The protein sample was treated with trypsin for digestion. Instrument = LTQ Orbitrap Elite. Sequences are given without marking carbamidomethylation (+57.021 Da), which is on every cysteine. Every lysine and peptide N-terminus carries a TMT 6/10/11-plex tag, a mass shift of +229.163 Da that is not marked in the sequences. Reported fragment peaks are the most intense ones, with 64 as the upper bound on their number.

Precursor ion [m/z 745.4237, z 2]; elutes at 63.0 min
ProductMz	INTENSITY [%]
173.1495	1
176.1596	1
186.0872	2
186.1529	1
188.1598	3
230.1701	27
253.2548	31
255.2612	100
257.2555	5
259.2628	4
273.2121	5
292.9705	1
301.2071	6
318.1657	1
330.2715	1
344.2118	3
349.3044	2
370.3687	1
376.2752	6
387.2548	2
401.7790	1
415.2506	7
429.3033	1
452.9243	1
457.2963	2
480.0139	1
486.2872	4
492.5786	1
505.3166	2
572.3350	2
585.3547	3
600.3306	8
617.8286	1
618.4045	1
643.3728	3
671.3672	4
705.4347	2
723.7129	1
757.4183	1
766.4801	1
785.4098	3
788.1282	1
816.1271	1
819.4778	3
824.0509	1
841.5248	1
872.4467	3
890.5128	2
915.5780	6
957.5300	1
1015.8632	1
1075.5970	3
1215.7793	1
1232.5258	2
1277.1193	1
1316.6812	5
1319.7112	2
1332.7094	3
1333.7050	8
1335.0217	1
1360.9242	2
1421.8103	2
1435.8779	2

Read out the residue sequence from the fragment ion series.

The neutral mass is 1488.833 Da for the 2+ precursor at m/z 745.4237.

y series from the C-terminal end, starting value H2O + H+ (19.018):
y1 376.2752: +357.2574 = K(+229.16)
y2 505.3166: +129.0414 = E
y3 618.4045: +113.0879 = L/I
y4 705.4347: +87.0302 = S
y5 819.4778: +114.0431 = N
y6 890.5128: +71.0350 = A
y8 1075.5970: +185.0842 = a gap consistent with A + N, or G + Q
Final y -> MH+: 414.24 = a gap consistent with A + N, or G + Q, after taking off the terminal +229.16

b ladder (N-terminus first), start = proton (1.007):
b1 301.2071: +300.1998 = A with the terminal +229.16
b2 415.2506: +114.0435 = N
b3 486.2872: +71.0366 = A
b4 600.3306: +114.0434 = N
b5 671.3672: +71.0366 = A
b6 785.4098: +114.0426 = N
b7 872.4467: +87.0369 = S
Interval from the last b ion to the full peptide (MH+ less H2O): 599.38 = a gap, left open

The match is ANANANSLEK (calculated mass 1488.830 Da). Caveat: nothing in these steps tells L from I.

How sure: confident, 99%
Marked peaks: 230.1701 (cleaved tag); 273.2121 (a1); 301.2071 (b1); 376.2752 (y1); 387.2548 (a2); 415.2506 (b2); 486.2872 (b3); 505.3166 (y2); 572.3350 (a4); 600.3306 (b4); 618.4045 (y3); 643.3728 (a5); 671.3672 (b5); 705.4347 (y4); 757.4183 (a6); 785.4098 (b6); 819.4778 (y5); 872.4467 (b7); 890.5128 (y6); 1075.5970 (y8)